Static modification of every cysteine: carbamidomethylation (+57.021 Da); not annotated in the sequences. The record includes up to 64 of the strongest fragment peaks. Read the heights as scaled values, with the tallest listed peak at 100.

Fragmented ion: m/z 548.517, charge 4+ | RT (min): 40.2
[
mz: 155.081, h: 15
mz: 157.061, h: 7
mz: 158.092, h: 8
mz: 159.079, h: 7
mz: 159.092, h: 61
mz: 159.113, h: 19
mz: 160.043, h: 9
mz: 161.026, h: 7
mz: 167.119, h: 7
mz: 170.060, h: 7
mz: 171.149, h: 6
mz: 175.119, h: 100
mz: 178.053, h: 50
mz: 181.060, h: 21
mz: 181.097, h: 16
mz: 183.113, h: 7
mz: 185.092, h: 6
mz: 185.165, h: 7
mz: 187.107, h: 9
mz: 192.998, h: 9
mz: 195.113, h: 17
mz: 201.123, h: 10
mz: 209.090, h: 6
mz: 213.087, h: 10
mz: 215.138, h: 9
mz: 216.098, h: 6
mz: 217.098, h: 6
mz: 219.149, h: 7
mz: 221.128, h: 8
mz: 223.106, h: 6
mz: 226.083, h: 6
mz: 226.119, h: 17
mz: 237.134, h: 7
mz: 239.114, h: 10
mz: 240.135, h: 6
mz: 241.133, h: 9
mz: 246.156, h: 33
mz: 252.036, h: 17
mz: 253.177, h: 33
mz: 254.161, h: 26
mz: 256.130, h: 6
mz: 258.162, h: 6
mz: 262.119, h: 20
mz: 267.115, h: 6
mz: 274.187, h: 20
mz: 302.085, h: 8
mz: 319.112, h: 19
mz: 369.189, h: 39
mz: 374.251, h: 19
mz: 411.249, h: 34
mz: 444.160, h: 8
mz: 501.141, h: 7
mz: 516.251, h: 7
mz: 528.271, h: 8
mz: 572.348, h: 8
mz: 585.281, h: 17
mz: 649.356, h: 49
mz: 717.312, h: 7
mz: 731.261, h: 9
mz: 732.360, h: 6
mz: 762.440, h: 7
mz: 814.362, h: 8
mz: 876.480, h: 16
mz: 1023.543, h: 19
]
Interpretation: QDCDKTFSSVFNLTHHVR
Confidence in the match: 90%
Theoretical neutral mass: 2190.0276 Da | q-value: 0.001 | Residues the ladder does not order: Q1-V10, T14-H15
Assignments: y1-NH3 (158.092), y1 (175.119), a2 (216.098), b2-H2O (226.083), y2 (274.187), y3 (411.249), b4-H2O (501.141), y5 (649.356), b6-NH3 (731.261), y6 (762.440), y7 (876.480), y8 (1023.543)

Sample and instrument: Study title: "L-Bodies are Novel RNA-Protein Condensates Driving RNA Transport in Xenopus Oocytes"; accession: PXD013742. The sample material stems from Xenopus laevis. Recorded for this sample: material: oocyte lysate, cross-linked, size-exclusion void-volume fractions; time: stage II oocyte; treatment: control IgG immunoprecipitation. Proteolytic enzyme: trypsin. Mass spectrometer: Q Exactive.